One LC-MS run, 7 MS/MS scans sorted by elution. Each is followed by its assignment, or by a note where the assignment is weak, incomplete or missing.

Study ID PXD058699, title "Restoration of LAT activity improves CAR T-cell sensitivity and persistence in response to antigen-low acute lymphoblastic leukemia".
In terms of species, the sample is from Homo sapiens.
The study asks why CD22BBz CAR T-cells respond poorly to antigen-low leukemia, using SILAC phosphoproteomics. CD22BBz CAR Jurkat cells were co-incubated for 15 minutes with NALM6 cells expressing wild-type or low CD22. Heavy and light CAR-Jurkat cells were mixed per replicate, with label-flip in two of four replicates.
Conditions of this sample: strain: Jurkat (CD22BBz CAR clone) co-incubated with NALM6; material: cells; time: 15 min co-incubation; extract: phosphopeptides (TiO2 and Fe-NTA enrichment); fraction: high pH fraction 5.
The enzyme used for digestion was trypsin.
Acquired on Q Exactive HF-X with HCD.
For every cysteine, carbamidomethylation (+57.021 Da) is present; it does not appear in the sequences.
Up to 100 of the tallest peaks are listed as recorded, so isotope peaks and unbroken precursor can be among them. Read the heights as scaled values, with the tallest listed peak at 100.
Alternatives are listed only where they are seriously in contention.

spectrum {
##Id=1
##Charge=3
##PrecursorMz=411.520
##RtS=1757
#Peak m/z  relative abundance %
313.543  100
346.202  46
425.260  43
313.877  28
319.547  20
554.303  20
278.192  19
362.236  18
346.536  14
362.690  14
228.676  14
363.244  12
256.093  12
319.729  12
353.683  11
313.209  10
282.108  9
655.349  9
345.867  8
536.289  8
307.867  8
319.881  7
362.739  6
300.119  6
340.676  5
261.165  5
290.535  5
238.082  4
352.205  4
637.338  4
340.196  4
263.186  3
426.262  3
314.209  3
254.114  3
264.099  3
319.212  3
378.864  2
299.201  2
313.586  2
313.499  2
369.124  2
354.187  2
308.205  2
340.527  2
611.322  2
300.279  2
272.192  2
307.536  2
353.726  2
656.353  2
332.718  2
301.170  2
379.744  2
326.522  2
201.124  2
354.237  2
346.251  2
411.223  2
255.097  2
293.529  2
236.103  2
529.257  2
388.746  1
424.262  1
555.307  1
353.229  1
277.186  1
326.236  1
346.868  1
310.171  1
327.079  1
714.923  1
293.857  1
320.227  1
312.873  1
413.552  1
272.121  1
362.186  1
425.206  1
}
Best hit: S[Phospho]PSMLTGNSPR[Label:13C(6)]
Est. probability: 30%
Other contenders: SPSMLT[Phospho]GNSPR[Label:13C(6)] 15%; SPS[Phospho]MLTGNSPR[Label:13C(6)] 5%
Fragment matches under the best match:
* 254.114 = b3-H3PO4
* 261.165 = y2-NH3
* 278.192 = y2
* 310.171 = y6-H2O++
* 378.864 = p-H3PO4+++
* 536.289 = y5
* 637.338 = y6

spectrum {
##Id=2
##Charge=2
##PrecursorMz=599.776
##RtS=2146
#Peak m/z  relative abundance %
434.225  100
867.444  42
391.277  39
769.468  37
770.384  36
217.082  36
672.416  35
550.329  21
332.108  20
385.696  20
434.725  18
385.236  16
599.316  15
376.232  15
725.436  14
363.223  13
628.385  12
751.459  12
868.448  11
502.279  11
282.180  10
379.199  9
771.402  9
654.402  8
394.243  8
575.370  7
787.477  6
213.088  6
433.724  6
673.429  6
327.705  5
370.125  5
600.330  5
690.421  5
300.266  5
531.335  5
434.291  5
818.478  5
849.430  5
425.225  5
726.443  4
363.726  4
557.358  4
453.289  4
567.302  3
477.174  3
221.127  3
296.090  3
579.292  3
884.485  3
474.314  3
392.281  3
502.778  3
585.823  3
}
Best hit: SEDPPTT[Phospho]PIR[Label:13C(6)]
Est. probability: 90%
Other contenders: SEDPPT[Phospho]TPIR[Label:13C(6)] 5%
Fragment matches under the best match:
* 213.088 = internal DP
* 217.082 = b2
* 332.108 = b3
* 385.236 = y7-H3PO4++
* 385.696 = y6++
* 391.277 = y3
* 392.281 = y3 iso1
* 425.225 = y7-H2O++
* 434.225 = y7++
* 434.725 = y7++ iso1
* 474.314 = y4-H3PO4
* 477.174 = internal PPTT[Phospho]
* 575.370 = y5-H3PO4
* 672.416 = y6-H3PO4
* 769.468 = y7-H3PO4
* 770.384 = y6
* 849.430 = y7-H2O
* 867.444 = y7
* 868.448 = y7 iso1
* 884.485 = y8-H3PO4

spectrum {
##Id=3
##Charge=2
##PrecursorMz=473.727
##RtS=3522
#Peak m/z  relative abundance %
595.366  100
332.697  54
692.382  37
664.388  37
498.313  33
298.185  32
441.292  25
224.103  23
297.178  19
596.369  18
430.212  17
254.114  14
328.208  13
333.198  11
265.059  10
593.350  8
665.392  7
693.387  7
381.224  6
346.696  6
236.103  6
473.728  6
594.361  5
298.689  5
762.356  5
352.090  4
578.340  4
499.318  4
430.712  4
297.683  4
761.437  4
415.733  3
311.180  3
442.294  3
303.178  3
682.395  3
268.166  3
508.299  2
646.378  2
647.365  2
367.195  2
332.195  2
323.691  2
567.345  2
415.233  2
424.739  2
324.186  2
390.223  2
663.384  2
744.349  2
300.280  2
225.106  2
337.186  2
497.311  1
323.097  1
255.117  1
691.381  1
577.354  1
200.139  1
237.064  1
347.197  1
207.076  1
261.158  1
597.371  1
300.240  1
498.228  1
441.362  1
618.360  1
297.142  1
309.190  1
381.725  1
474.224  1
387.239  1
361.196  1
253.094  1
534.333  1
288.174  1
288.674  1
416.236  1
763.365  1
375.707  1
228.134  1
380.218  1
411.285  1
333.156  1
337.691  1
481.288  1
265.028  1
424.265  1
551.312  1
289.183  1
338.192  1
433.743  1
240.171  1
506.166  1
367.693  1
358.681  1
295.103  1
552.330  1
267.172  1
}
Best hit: SPS[Phospho]PGLFR[Label:13C(6)]
Est. probability: 99%
Fragment matches:
* 237.064 = internal PS[Phospho]-CO
* 254.114 = b3-H3PO4
* 255.117 = b3-H3PO4 iso1
* 261.158 = internal LF
* 265.059 = internal PS[Phospho]
* 268.166 = internal PGL
* 298.185 = y5++
* 298.689 = y5++ iso1
* 311.180 = y2-NH3
* 328.208 = y2
* 332.697 = y6-H3PO4++
* 333.198 = y6-H3PO4++ iso1
* 352.090 = b3
* 381.224 = y7-H3PO4++
* 381.725 = y7-H3PO4++ iso1
* 415.233 = internal PGLF
* 416.236 = internal PGLF iso1
* 424.265 = y3-NH3
* 424.739 = p-H3PO4++
* 430.212 = y7++
* 430.712 = y7++ iso1
* 441.292 = y3
* 442.294 = y3 iso1
* 473.728 = p++
* 481.288 = y4-NH3
* 498.313 = y4
* 499.318 = y4 iso1
* 506.166 = b5
* 578.340 = y5-NH3
* 595.366 = y5
* 596.369 = y5 iso1
* 597.371 = y5 iso2
* 664.388 = y6-H3PO4
* 665.392 = y6-H3PO4 iso1
* 744.349 = y6-H2O
* 761.437 = y7-H3PO4
* 762.356 = y6
* 763.365 = y6 iso1

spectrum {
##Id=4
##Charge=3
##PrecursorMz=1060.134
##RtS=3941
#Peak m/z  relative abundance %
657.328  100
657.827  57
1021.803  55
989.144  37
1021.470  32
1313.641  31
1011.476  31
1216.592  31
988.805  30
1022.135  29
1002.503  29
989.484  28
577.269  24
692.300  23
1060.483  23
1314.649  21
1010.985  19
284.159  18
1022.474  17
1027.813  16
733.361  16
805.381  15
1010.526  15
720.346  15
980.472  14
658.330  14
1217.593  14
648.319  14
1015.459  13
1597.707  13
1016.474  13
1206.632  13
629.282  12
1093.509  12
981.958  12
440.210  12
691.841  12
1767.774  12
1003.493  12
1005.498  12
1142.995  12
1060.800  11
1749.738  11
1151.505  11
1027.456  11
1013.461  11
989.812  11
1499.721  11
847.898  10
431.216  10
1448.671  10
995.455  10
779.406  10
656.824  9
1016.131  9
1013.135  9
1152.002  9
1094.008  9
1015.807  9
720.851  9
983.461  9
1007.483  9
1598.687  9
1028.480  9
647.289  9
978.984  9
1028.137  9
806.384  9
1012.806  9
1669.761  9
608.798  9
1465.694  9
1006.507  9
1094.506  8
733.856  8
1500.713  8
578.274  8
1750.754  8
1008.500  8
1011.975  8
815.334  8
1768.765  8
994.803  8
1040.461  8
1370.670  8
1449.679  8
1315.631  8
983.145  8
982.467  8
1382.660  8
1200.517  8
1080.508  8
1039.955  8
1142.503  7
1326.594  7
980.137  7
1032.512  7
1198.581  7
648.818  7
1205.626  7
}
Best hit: STLESEK[Label:2H(4)]PGS[Phospho]PEAAETS[Phospho]PPSNIIDHCEK[Label:2H(4)]
Est. probability: 99%
Fragment matches:
* 284.159 = b3-H2O
* 431.216 = b4
* 440.210 = y3
* 577.269 = y4
* 578.274 = y4 iso1
* 608.798 = y10++
* 629.282 = b6-H2O
* 647.289 = b6
* 648.319 = y11-H2O++
* 648.818 = y11-H2O++ iso1
* 657.328 = y11++
* 657.827 = y11++ iso1
* 658.330 = y11++ iso2
* 691.841 = y12-H3PO4++
* 692.300 = y5
* 779.406 = b7
* 805.381 = y6
* 806.384 = y6 iso1
* 1002.503 = b10-H3PO4
* 1027.456 = p-H3PO4+++
* 1032.512 = y8
* 1039.955 = y18++
* 1040.461 = y18++ iso1
* 1151.505 = y21-H3PO4++
* 1152.002 = y21-H3PO4++ iso1
* 1198.581 = y10-H2O
* 1216.592 = y10
* 1217.593 = y10 iso1
* 1313.641 = y11
* 1314.649 = y11 iso1
* 1326.594 = b12
* 1370.670 = b14-H3PO4
* 1382.660 = y12-H3PO4
* 1499.721 = b15-H3PO4
* 1500.713 = b15-H3PO4 iso1
* 1597.707 = b15
* 1767.774 = b17-H3PO4
* 1768.765 = b17-H3PO4 iso1

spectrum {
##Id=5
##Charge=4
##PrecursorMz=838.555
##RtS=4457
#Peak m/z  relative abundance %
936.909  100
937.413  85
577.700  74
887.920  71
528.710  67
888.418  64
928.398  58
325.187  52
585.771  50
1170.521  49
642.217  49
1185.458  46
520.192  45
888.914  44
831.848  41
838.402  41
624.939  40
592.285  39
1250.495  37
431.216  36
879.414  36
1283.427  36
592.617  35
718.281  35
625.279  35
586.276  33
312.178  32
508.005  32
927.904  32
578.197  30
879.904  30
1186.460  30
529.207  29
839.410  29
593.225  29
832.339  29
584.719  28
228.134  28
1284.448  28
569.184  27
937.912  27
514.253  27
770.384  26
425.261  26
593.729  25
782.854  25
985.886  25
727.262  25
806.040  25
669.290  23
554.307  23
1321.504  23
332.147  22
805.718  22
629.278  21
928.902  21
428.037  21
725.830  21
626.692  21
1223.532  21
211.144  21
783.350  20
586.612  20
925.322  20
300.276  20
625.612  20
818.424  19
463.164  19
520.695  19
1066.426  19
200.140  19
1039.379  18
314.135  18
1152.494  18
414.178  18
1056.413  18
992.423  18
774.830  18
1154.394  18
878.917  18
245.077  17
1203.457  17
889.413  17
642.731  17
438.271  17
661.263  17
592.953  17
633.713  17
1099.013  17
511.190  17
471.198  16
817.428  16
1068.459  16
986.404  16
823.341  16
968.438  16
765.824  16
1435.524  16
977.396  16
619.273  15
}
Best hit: GHHVT[Phospho]DS[Phospho]ENDEPLNLNAS[Phospho]DS[Phospho]ESEELHR
Est. probability: 90%
Fragment matches:
* 312.178 = y2
* 314.135 = b3-H2O
* 325.187 = internal PLN
* 332.147 = b3
* 425.261 = y3
* 431.216 = b4
* 438.271 = internal PLNL
* 463.164 = b8-H3PO4++
* 514.253 = b5-H3PO4
* 520.192 = b9-H3PO4++
* 520.695 = b9-H3PO4++ iso1
* 554.307 = y4
* 569.184 = b9++
* 577.700 = b10-H3PO4++
* 578.197 = b10-H3PO4++ iso1
* 626.692 = b10++
* 629.278 = b6-H3PO4
* 642.217 = b11-H3PO4++
* 661.263 = y11-H3PO4++
* 718.281 = y12-H3PO4++
* 727.262 = b6
* 770.384 = y6
* 774.830 = y13-H3PO4++
* 831.848 = y14-H3PO4++
* 925.322 = b8-H3PO4
* 936.909 = y16-H3PO4++
* 937.413 = y16-H3PO4++ iso1
* 937.912 = y16-H3PO4++ iso2
* 968.438 = y8-H3PO4
* 977.396 = y16-NH3++
* 985.886 = y16++
* 1039.379 = b9-H3PO4
* 1066.426 = y8
* 1154.394 = b10-H3PO4
* 1250.495 = y10-H3PO4
* 1283.427 = b11-H3PO4
* 1321.504 = y11-H3PO4
* 1435.524 = y12-H3PO4

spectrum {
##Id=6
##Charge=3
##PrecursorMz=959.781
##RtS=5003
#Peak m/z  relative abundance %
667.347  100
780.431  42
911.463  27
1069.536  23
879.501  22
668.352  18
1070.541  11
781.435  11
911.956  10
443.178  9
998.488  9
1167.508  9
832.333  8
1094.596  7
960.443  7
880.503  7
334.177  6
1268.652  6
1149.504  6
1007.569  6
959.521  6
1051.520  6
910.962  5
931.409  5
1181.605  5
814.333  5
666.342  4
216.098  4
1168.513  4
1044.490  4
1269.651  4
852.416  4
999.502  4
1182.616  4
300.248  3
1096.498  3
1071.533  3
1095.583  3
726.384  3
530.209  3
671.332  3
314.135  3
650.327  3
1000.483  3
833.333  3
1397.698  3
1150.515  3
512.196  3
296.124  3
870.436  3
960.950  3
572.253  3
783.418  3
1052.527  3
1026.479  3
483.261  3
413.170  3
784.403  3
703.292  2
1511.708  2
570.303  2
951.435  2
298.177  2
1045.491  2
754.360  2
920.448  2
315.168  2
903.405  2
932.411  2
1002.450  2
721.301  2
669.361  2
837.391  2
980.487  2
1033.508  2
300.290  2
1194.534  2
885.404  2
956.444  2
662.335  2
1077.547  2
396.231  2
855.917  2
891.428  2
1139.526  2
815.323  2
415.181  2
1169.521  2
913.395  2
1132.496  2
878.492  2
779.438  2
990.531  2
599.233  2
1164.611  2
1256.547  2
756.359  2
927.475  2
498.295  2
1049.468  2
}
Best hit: ITTLS[Phospho]PMGSGAAPSEESSSQVLPSSSQR[Label:13C(6)]
Est. probability: 35%
Other contenders: ITT[Phospho]LSPMGSGAAPSEESSSQVLPSSSQR[Label:13C(6)] 30%; IT[Phospho]TLSPMGSGAAPSEESSSQVLPSSSQR[Label:13C(6)] 20%; ITTLSPMGS[Phospho]GAAPSEESSSQVLPSSSQR[Label:13C(6)] 15%
Fragment matches under the best match:
* 216.098 = internal SQ
* 296.124 = internal PSE-H2O
* 298.177 = b3-H2O
* 314.135 = internal PSE
* 315.168 = internal SQV
* 334.177 = y6++
* 396.231 = y3
* 443.178 = internal PSEE
* 483.261 = y4
* 498.295 = b5-H3PO4
* 530.209 = internal PSEES
* 570.303 = y5
* 650.327 = y6-NH3
* 667.347 = y6
* 668.352 = y6 iso1
* 726.384 = b7-H3PO4
* 780.431 = y7
* 781.435 = y7 iso1
* 783.418 = b8-H3PO4
* 855.917 = y16++
* 870.436 = b9-H3PO4
* 879.501 = y8
* 880.503 = y8 iso1
* 891.428 = y17++
* 927.475 = b10-H3PO4
* 990.531 = y9-NH3
* 998.488 = b11-H3PO4
* 1007.569 = y9
* 1069.536 = b12-H3PO4
* 1070.541 = b12-H3PO4 iso1
* 1077.547 = y10-NH3
* 1094.596 = y10
* 1149.504 = b12-H2O
* 1150.515 = b12-H2O iso1
* 1164.611 = y11-NH3
* 1167.508 = b12
* 1168.513 = b12 iso1
* 1169.521 = b12 iso2
* 1181.605 = y11
* 1182.616 = y11 iso1
* 1268.652 = y12
* 1269.651 = y12 iso1
* 1397.698 = y13
* 1511.708 = b16-H3PO4

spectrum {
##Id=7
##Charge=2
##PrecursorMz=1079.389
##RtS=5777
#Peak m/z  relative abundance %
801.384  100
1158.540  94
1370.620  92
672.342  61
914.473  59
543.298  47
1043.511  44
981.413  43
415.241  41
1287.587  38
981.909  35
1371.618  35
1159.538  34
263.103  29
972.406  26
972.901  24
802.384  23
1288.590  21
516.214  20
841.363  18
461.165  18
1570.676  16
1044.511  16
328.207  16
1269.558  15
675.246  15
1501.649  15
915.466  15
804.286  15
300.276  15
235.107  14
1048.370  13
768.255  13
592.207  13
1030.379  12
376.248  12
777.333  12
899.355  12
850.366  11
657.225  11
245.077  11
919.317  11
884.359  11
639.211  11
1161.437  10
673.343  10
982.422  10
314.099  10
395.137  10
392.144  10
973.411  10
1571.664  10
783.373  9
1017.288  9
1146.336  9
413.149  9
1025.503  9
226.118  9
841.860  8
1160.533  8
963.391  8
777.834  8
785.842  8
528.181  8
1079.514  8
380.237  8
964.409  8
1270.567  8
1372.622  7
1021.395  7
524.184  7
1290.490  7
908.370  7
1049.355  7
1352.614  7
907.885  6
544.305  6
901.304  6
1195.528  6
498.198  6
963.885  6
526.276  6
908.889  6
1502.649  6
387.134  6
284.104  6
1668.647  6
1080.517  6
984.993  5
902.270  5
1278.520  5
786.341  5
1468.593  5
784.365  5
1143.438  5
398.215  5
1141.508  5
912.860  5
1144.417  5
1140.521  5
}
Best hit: FDES[Phospho]MT[Phospho]EDEIEEQSFR[Label:13C(6)]
Est. probability: 99%
Fragment matches:
* 235.107 = a2
* 245.077 = internal DE
* 263.103 = b2
* 328.207 = y2
* 392.144 = b3
* 398.215 = y3-NH3
* 415.241 = y3
* 461.165 = b4-H3PO4
* 526.276 = y4-NH3
* 543.298 = y4
* 544.305 = y4 iso1
* 592.207 = b5-H3PO4
* 672.342 = y5
* 673.343 = y5 iso1
* 783.373 = y6-H2O
* 784.365 = y6-NH3
* 801.384 = y6
* 802.384 = y6 iso1
* 899.355 = y14-H3PO4++
* 902.270 = b7-H3PO4
* 914.473 = y7
* 1017.288 = b8-H3PO4
* 1025.503 = y8-H2O
* 1043.511 = y8
* 1044.511 = y8 iso1
* 1140.521 = y9-H2O
* 1141.508 = y9-NH3
* 1146.336 = b9-H3PO4
* 1158.540 = y9
* 1159.538 = y9 iso1
* 1160.533 = y9 iso2
* 1269.558 = y10-H2O
* 1270.567 = y10-H2O iso1
* 1287.587 = y10
* 1288.590 = y10 iso1
* 1370.620 = y11-H3PO4
* 1371.618 = y11-H3PO4 iso1
* 1372.622 = y11-H3PO4 iso2
* 1468.593 = y11
* 1501.649 = y12-H3PO4
* 1502.649 = y12-H3PO4 iso1
* 1668.647 = y13-H3PO4